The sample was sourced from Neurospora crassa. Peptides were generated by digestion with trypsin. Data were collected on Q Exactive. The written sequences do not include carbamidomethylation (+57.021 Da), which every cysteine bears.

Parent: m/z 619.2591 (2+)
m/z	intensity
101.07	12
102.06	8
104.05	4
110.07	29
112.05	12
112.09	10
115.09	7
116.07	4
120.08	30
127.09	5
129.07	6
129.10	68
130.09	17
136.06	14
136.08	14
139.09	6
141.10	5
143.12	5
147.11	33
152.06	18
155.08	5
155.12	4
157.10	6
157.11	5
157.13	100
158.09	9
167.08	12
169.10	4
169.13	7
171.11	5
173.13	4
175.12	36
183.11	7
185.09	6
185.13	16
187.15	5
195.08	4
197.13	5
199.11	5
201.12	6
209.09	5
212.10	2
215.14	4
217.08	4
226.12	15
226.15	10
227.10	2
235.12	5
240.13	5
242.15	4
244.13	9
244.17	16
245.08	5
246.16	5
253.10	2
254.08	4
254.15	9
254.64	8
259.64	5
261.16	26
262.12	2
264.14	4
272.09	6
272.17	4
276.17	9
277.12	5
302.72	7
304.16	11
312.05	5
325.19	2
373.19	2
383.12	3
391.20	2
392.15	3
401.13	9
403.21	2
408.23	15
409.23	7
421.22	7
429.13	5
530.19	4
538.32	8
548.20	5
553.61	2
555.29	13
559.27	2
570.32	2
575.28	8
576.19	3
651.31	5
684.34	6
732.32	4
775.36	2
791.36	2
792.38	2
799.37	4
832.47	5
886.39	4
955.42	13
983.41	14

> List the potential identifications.
AIS[+79.9663]SDEFFNK
Est. probability: 98%
Next best: -

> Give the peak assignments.
m/z 147.11: y1
m/z 261.16: y2
m/z 408.23: y3
m/z 555.29: y4
m/z 684.34: y5
m/z 799.37: y6
m/z 886.39: y7
m/z 185.13: b2
m/z 129.10: y1-H2O
m/z 130.09: y1-NH3
m/z 244.13: y2-NH3
m/z 391.20: y3-NH3
m/z 955.42: y8-H3PO4
m/z 254.15: b3-H3PO4
m/z 732.32: b7-H3PO4
m/z 157.13: a2
m/z 392.15: internal DEF
m/z 102.06: immonium E
m/z 120.08: immonium F

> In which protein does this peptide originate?
Arf GTPase-activating protein (NCU08811, Q7S8S4), residues 399 to 408.